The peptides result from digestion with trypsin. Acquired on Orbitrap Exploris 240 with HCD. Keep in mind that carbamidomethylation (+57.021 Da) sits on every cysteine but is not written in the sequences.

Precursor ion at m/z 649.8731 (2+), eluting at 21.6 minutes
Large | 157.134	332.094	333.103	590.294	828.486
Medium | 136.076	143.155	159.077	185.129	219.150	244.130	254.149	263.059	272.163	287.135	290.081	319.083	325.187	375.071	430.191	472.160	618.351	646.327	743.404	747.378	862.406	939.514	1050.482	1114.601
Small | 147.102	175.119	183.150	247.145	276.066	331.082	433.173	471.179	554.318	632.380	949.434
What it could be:
- AISAQPITLEQK, probability 90%
Modified residues: none
Molecular formula: C57H99N15O19
Monoisotopic mass: 1297.7242 Da
Precursor error: +5.8 ppm
Explained intensity: 32%
Backbone bonds with an ion: 4 of 11
Measured neutral mass: 1297.732 Da
Order taken from the database: A1-I2, A4-Q5, P6-I7, T8-K12
Annotation: a(2) (157.134); b(2) (185.129); b(3)-18 (254.149); b(3) (272.163); internal-SAQ (287.135); b(4)-18 (325.187); internal-PITLE (554.318); y(5) (618.351); y(7) (828.486); y(8)-17 (939.514); y(10) (1114.601)